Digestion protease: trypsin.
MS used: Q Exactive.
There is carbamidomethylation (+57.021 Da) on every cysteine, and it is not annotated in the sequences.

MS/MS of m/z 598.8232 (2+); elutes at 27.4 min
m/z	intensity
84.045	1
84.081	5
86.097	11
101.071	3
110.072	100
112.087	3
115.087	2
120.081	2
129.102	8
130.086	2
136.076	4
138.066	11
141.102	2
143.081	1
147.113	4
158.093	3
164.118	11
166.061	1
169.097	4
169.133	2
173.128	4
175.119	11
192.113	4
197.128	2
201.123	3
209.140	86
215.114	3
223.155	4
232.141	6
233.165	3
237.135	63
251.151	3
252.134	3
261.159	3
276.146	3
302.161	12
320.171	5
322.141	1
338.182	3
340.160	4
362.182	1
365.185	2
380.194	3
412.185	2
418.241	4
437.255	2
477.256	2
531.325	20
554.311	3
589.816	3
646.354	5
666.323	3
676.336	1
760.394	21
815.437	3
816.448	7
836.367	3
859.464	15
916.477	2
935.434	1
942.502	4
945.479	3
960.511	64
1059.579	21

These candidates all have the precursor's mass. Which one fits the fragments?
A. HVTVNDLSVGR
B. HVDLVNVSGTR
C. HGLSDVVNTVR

Candidate A. Matched ions (b and y): 13 for A, 4 for B and 2 for C.

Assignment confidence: very high
Explained peaks: immonium L/I 86.097, immonium H 110.072, immonium R-NH3 112.087, y1-NH3 158.093, VT-CO internal 173.128, y1 175.119, VT internal 201.123, a2 209.140, y2-NH3 215.114, y2 232.141, b2 237.135, b3-H2O 320.171, b3 338.182, y4 418.241, b4 437.255, y5 531.325, prec-H2O 2+ 589.816, y6 646.354, b6 666.323, y7 760.394, y8 859.464, y9-H2O 942.502, y9 960.511, y10 1059.579